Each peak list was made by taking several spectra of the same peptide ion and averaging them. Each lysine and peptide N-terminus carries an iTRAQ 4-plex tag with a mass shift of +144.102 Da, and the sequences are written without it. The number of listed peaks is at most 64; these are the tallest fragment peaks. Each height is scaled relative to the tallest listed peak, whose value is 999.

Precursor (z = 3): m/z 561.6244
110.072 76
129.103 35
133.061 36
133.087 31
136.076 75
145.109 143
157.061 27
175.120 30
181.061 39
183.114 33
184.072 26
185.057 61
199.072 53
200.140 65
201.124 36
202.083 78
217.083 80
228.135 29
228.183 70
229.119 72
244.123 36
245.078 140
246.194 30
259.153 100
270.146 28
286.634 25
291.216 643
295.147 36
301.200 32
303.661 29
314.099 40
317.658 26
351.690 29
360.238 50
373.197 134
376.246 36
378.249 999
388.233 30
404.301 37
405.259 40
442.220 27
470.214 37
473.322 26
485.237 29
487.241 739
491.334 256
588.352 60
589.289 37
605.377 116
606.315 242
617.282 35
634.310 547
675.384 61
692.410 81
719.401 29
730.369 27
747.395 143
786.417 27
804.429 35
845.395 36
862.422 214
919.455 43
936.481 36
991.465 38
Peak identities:
- 145.109: whole tag
- 183.114: internal LS-H2O
- 184.072: internal SN-H2O
- 199.072: internal ES-H2O
- 200.140: internal NL-CO
- 201.124: internal LS
- 202.083: internal SN
- 217.083: internal ES
- 228.135: internal NL
- 229.119: internal LD
- 245.078: internal DE
- 259.153: b1
- 291.216: y1
- 360.238: y2-H2O
- 373.197: b2
- 378.249: y2
- 470.214: b3-NH3
- 473.322: y3-H2O
- 487.241: b3
- 491.334: y3
- 588.352: y4-NH3
- 605.377: y4
- 606.315: a4
- 617.282: b4-NH3
- 634.310: b4
- 675.384: y5-NH3
- 692.410: y5
- 719.401: a5
- 730.369: b5-NH3
- 747.395: b5
- 804.429: y6-NH3
- 845.395: b6-NH3
- 862.422: b6
- 919.455: y7-NH3
- 936.481: y7
- 991.465: b7
Putative IDs:
* NNNFLDESNLSK 99%
Modified residues: only the fixed ones | Chemical formula: C66[13C]6H115N19[15N]2O25 | Bonds covered: 11 of 11 | Residues the ladder does not order: none

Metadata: Species sampled: Plasmodium falciparum. Precursor fragmentation: HCD.